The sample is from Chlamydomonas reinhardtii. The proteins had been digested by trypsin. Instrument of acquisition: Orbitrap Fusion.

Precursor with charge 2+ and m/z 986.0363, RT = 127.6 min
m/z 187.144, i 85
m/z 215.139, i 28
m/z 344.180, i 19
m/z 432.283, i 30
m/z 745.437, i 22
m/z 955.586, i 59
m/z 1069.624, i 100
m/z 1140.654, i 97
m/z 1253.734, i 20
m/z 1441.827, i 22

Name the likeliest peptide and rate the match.
1. TLEADSTLANPLLEAALTK (99%)

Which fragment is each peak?
432.28,y4
745.44,y7
955.59,y9
1069.62,y10
1140.65,y11
1253.73,y12
1441.83,y14
215.14,b2
344.18,b3
187.14,a2

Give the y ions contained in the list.
y4, y7, y9, y10, y11, y12 and y14.

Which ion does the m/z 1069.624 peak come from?
The peak at m/z 1069.624 is y10: the last 10 residues (NPLLEAALTK), charge 1+.